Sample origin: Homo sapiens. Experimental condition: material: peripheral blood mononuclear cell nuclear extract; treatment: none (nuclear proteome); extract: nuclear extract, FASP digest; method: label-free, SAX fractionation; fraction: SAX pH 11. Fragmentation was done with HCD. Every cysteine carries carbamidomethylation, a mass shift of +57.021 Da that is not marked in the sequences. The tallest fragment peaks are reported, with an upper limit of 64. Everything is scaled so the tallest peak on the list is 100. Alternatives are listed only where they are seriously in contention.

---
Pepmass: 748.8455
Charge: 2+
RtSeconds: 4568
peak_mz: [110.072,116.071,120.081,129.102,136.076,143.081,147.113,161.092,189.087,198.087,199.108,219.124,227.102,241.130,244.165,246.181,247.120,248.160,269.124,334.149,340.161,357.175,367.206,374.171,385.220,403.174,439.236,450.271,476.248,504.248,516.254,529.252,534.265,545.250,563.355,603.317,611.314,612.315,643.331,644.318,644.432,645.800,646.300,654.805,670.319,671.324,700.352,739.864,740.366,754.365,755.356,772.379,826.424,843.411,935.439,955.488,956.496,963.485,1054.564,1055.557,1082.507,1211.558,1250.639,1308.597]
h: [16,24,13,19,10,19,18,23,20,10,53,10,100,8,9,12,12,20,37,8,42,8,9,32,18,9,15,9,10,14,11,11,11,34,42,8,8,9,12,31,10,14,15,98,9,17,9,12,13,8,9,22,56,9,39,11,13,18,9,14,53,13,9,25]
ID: STPEFYQVCHTK (confidence 0.99)
Modified residues: only the fixed ones
Calculated mass: 1495.6766 Da
Mass error: -0.1 ppm
Matched intensity: 43%
Cleavages seen: 10 of 11
Organism: Homo sapiens
Residues the ladder does not order: S1-T2
Identified fragments:
147.11	y_1
248.16	y_2
385.22	y_3
545.25	y_4
644.32	y_5
772.38	y_6
935.44	y_7
1082.51	y_8
1211.56	y_9
1308.60	y_10
654.81	y_10++
189.09	b_2
129.10	y_1-H2O
367.21	y_3-H2O
754.37	y_6-H2O
755.36	y_6-NH3
645.80	y_10-H2O++
161.09	a_2
374.17	internal PEF
110.07	imm H
120.08	imm F
136.08	imm Y
646.30	y_10-H2O++ isotope